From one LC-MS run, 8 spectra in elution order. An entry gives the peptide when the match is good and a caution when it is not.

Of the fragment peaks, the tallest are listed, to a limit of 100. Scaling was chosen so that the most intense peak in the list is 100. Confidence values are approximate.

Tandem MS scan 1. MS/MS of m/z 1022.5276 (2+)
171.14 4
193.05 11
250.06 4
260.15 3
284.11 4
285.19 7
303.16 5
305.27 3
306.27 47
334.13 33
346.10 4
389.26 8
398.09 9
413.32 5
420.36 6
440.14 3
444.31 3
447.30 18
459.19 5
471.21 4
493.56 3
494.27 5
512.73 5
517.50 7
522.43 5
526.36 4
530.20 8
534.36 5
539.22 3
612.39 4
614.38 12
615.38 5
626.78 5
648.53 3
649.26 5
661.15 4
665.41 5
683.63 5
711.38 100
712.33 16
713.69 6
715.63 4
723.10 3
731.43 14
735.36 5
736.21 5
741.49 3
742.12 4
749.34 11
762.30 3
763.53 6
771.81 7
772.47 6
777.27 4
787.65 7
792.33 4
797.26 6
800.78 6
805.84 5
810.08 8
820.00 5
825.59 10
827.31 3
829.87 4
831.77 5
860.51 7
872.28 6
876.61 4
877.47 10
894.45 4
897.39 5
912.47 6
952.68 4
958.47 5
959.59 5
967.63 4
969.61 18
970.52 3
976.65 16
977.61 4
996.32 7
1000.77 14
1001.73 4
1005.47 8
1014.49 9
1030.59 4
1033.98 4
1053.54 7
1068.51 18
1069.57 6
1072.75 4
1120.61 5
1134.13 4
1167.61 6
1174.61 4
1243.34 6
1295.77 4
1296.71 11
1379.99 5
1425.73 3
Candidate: [+57.0215]-YLLSNTQVVGSNPPPGSTR
Est. probability: 0.75
Other possibilities: none
Peak labels:
| m/z | ion |
|---|---|
| 420.36 | y4 |
| 614.38 | y6 |
| 711.38 | y7 |
| 825.59 | y8 |
| 969.61 | y10 |
| 1068.51 | y11 |
| 1167.61 | y12 |
| 1295.77 | y13 |
| 334.13 | b2 |
| 447.30 | b3 |
| 534.36 | b4 |
| 749.34 | b6 |
| 877.47 | b7 |
| 976.65 | b8 |
| 894.45 | y9-18 |
| 731.43 | b6-18 |
| 860.51 | b7-17 |
| 958.47 | b8-18 |
| 193.05 | a1 |
| 306.27 | a2 |
| 1014.49 | parent-17^2 |
| 615.38 | y6 13C |
| 712.33 | y7 13C |
| 970.52 | y10 13C |
| 977.61 | b8 13C |
| 1069.57 | y11 13C |

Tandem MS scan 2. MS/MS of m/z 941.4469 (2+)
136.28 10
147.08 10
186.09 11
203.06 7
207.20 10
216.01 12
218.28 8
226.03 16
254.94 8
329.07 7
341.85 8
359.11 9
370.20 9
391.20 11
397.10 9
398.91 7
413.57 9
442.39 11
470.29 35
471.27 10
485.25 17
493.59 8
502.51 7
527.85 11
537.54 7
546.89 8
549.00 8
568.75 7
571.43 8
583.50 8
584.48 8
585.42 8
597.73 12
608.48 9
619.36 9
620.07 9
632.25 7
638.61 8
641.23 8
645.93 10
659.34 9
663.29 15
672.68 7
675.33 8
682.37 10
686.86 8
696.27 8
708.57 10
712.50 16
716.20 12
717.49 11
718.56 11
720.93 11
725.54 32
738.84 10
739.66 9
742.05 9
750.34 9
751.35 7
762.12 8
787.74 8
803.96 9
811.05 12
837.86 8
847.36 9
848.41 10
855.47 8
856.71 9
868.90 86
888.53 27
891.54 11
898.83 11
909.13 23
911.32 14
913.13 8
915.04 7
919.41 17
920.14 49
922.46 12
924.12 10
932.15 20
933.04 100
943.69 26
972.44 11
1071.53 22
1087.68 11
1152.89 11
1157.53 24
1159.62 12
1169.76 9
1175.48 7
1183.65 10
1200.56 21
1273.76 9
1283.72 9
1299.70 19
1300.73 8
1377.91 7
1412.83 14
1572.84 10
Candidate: [+43.0058]-ERIPADC[+57.0215]SVEVIC[+57.0215]YK
Est. probability: 0.75
Other possibilities: none
Peak labels:
| m/z | ion |
|---|---|
| 147.08 | y1 |
| 470.29 | y3 |
| 583.50 | y4 |
| 682.37 | y5 |
| 1157.53 | y9 |
| 672.68 | y11^2 |
| 720.93 | y12^2 |
| 855.47 | y14^2 |
| 329.07 | b2 |
| 442.39 | b3 |
| 725.54 | b6 |
| 972.44 | b8 |
| 1071.53 | b9 |
| 1200.56 | b10 |
| 1299.70 | b11 |
| 1412.83 | b12 |
| 1572.84 | b13 |
| 1183.65 | b10-17 |
| 136.28 | Y immonium |
| 471.27 | y3 13C |
| 1300.73 | b11 13C |

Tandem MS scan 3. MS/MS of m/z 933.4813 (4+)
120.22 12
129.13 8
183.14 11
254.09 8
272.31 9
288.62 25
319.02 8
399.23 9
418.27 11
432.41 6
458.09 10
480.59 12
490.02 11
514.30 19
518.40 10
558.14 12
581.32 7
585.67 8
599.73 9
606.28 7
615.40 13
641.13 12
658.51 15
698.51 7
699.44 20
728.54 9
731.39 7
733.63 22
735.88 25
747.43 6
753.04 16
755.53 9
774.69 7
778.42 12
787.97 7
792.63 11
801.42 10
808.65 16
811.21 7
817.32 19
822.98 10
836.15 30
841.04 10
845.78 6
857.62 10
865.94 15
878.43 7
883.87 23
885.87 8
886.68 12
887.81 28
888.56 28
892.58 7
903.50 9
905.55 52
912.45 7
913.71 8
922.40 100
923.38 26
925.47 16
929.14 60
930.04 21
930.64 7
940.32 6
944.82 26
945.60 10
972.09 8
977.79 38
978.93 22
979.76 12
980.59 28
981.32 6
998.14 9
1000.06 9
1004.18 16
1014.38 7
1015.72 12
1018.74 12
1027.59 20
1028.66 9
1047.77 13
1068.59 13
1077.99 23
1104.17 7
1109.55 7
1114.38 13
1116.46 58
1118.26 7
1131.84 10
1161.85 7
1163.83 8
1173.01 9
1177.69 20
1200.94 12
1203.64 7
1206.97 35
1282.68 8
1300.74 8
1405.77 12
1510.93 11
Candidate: ISALDEGDLRPDQVQHIATSLGVPAQDVIDMNRR selected as M+1
Est. probability: 0.85
Other possibilities: none
Molecular formula: C157H261N49O54S; Calculated mass: 3728.8904 Da
Peak labels:
| m/z | ion |
|---|---|
| 288.62 | y4^2 |
| 903.50 | y7 |
| 1018.74 | y8 |
| 735.88 | y13^2 |
| 792.63 | y14^2 |
| 836.15 | y15^2 |
| 922.40 | y17^2 |
| 1015.72 | y27^3 |
| 272.31 | b3 |
| 801.42 | b8 |
| 1282.68 | b12 |
| 755.53 | b14^2 |
| 944.82 | b17^2 |
| 183.14 | b2-18 |
| 254.09 | b3-18 |
| 887.81 | y24^3 or b16^2 |
| 929.14 | parent-18^4 |

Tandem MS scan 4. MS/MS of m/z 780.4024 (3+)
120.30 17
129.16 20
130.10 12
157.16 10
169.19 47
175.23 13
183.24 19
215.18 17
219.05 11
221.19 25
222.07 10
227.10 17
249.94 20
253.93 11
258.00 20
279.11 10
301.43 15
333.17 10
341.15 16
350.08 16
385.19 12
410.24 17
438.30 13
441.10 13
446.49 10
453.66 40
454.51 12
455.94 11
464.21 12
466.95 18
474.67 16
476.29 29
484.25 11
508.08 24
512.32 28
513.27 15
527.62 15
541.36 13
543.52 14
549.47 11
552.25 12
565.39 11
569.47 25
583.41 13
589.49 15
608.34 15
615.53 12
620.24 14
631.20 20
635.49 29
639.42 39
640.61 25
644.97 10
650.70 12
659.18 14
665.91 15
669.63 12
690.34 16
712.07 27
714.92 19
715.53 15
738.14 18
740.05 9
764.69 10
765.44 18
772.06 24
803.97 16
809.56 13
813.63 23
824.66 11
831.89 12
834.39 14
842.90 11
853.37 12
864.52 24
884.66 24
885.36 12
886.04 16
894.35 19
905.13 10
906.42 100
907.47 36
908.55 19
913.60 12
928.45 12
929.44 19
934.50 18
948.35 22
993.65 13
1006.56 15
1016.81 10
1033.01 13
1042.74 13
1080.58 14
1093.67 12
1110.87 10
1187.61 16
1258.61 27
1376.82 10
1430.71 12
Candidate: EGVGIIPVEGEPVGVPAVYGEDR selected as M+1
Est. probability: 0.99
Other possibilities: none
Molecular formula: C104H164N26O35; Calculated mass: 2337.1852 Da
Peak labels:
| m/z | ion |
|---|---|
| 175.23 | y1 |
| 476.29 | y4 |
| 639.42 | y5 |
| 809.56 | y7 |
| 906.42 | y8 |
| 453.66 | y8^2 |
| 1258.61 | y12 |
| 569.47 | b6 |
| 1080.58 | b11 |
| 589.49 | b12^2 |
| 157.16 | y1-18 |
| 169.19 | b2-18 |
| 438.30 | b5-18 |
| 765.44 | b8 or b16^2 |
| 907.47 | y8 13C |

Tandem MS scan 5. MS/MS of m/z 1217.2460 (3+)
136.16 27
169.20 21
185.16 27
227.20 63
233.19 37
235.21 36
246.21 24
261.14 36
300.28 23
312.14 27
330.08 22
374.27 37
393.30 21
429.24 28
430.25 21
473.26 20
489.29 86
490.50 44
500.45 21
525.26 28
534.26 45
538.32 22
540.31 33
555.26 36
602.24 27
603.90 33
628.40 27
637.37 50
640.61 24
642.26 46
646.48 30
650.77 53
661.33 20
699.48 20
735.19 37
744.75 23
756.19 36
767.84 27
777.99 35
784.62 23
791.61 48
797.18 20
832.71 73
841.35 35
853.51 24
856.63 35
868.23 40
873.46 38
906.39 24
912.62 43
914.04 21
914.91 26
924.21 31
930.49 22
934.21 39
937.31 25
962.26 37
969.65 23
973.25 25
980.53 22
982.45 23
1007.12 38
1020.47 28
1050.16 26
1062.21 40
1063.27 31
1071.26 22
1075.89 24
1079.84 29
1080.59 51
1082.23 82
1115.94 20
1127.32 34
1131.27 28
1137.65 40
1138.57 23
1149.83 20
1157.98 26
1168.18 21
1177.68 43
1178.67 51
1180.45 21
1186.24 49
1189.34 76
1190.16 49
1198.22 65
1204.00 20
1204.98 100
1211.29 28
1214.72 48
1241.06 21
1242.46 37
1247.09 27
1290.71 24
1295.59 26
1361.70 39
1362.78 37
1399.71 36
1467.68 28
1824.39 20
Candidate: RVYDTSDGADGYVSLEVSPYLALDTEETLNEAR selected as M+1
Est. probability: 0.99
Other possibilities: none
Molecular formula: C157H242N40O60; Calculated mass: 3647.7115 Da
Peak labels:
| m/z | ion |
|---|---|
| 246.21 | y2 |
| 489.29 | y4 |
| 602.24 | y5 |
| 832.71 | y7 |
| 1177.68 | y10 |
| 1290.71 | y11 |
| 1361.70 | y12 |
| 868.23 | y15^2 |
| 1082.23 | y19^2 |
| 534.26 | b4 |
| 1080.59 | b10 |
| 1137.65 | b11 |
| 650.77 | b12^2 |
| 1399.71 | b13 |
| 914.91 | b17^2 |
| 1180.45 | b22^2 |
| 1211.29 | parent-18^3 |
| 136.16 | Y immonium |
| 1138.57 | b11 13C |
| 1362.78 | y12 13C |

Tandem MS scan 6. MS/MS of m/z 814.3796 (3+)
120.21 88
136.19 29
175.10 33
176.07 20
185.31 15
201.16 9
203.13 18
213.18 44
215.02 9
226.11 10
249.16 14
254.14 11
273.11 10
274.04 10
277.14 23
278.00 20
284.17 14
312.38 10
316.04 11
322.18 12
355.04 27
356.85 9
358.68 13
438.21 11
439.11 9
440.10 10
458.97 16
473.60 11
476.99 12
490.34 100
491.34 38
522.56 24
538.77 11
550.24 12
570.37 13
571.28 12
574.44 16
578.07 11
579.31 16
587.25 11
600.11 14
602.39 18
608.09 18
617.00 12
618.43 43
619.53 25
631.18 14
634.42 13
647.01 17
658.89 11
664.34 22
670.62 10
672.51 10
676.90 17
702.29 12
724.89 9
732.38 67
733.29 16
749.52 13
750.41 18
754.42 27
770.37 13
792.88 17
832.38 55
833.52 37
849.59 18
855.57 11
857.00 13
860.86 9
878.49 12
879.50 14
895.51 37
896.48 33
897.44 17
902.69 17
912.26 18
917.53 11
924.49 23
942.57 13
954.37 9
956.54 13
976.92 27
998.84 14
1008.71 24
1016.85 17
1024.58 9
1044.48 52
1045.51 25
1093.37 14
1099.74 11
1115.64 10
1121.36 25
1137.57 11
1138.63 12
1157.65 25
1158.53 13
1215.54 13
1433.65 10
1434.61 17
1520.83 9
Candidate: [+43.0058]-AMREDDAPDLFEIYNQPAFR
Est. probability: 0.30
Other possibilities: none
Peak labels:
| m/z | ion |
|---|---|
| 175.10 | y1 |
| 322.18 | y2 |
| 490.34 | y4 |
| 618.43 | y5 |
| 732.38 | y6 |
| 895.51 | y7 |
| 1008.71 | y8 |
| 1137.57 | y9 |
| 832.38 | b7 |
| 1044.48 | b9 |
| 579.31 | b10^2 |
| 1433.65 | b12 |
| 855.57 | b14^2 |
| 878.49 | y7-17 |
| 120.21 | F immonium |
| 136.19 | Y immonium |
| 491.34 | y4 13C |
| 733.29 | y6 13C |
| 833.52 | b7 13C |
| 1045.51 | b9 13C |

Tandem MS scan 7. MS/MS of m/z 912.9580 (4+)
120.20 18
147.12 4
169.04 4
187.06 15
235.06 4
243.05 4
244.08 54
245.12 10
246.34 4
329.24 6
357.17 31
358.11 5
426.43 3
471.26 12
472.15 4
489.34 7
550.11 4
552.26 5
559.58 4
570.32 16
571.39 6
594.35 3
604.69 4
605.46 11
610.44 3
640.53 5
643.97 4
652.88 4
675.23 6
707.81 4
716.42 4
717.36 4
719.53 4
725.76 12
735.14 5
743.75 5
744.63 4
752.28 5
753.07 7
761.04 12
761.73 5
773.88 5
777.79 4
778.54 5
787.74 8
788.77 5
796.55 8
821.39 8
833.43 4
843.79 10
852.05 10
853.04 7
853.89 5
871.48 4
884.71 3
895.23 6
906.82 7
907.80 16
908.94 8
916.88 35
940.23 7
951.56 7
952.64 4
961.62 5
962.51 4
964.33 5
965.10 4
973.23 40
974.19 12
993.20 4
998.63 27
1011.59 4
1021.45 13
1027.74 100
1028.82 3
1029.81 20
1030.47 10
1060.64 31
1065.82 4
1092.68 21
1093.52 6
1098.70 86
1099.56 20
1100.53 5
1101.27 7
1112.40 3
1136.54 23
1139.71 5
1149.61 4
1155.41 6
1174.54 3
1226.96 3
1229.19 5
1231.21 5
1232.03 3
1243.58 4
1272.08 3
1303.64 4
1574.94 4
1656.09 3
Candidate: [+27.9949]-SAGLNVSSSAREDFAALLEESFLQHEITEGSVVK
Est. probability: 0.90
Other possibilities: none
Molecular formula: C158H250N42O57; Calculated mass: 3647.7955 Da; Mass error: +2.0 ppm
Peak labels:
| m/z | ion |
|---|---|
| 147.12 | y1 |
| 489.34 | y5 |
| 719.53 | y7 |
| 961.62 | y9 |
| 1098.70 | y10 |
| 852.05 | y15^2 |
| 973.23 | y17^2 |
| 1060.64 | y29^3 |
| 187.06 | b2 |
| 244.08 | b3 |
| 357.17 | b4 |
| 471.26 | b5 |
| 570.32 | b6 |
| 594.35 | b12^2 |
| 725.76 | b14^2 |
| 761.04 | b15^2 |
| 796.55 | b16^2 |
| 169.04 | b2-18 |
| 552.26 | b6-18 |
| 843.79 | b17-18^2 |
| 916.88 | y24^3 or y16^2 |
| 1029.81 | y18^2 or b20-18^2 |
| 1030.47 | a11 or b20-17^2 |
| 120.20 | F immonium |
| 358.11 | b4 13C |
| 472.15 | b5 13C |
| 571.39 | b6 13C |
| 962.51 | y9 13C |
| 1099.56 | y10 13C |

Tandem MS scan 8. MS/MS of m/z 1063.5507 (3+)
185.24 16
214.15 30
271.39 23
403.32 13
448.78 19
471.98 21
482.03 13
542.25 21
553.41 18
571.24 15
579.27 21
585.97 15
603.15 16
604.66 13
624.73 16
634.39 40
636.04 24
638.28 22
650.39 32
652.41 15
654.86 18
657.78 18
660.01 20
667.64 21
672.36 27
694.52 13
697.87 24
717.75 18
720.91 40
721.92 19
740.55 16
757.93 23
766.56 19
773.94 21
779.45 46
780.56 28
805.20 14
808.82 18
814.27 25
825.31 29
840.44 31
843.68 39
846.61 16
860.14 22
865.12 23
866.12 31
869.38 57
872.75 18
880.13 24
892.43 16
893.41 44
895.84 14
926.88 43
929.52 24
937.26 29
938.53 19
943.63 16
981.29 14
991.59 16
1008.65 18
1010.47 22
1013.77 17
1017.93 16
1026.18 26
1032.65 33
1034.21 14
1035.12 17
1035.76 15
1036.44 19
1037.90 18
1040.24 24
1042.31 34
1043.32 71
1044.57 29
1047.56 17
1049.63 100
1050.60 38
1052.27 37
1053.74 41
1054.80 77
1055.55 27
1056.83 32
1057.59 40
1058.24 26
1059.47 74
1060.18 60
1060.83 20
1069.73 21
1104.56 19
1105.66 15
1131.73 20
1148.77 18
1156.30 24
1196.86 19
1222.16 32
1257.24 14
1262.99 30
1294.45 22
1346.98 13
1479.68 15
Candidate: RVPSPGSFLQATQAGEATLTALVLEAMDEGK selected as M+1
Est. probability: 0.65
Other possibilities: none
Peak labels:
| m/z | ion |
|---|---|
| 579.27 | y5 |
| 650.39 | y6 |
| 779.45 | y7 |
| 892.43 | y8 |
| 991.59 | y9 |
| 1104.56 | y10 |
| 1060.18 | y21^2 |
| 1069.73 | b10 |
| 720.91 | b14^2 |
| 814.27 | b16^2 |
| 1042.31 | b21^2 |
| 1148.77 | b23^2 |
| 740.55 | b15-18^2 |
| 840.44 | b17-18^2 |
| 1057.59 | parent-18^3 |
| 780.56 | y7 13C |
| 1105.66 | y10 13C |

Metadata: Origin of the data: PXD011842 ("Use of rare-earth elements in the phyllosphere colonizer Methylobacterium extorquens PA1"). Source organism: Methylorubrum extorquens PA1. Recorded for this sample: strain: PA1; material: bacterial cells. The digest was prepared with trypsin. The instrument in this experiment was Orbitrap Fusion; ions were fragmented by HCD. Low-resolution MS/MS; allow 0.5 m/z on fragment masses.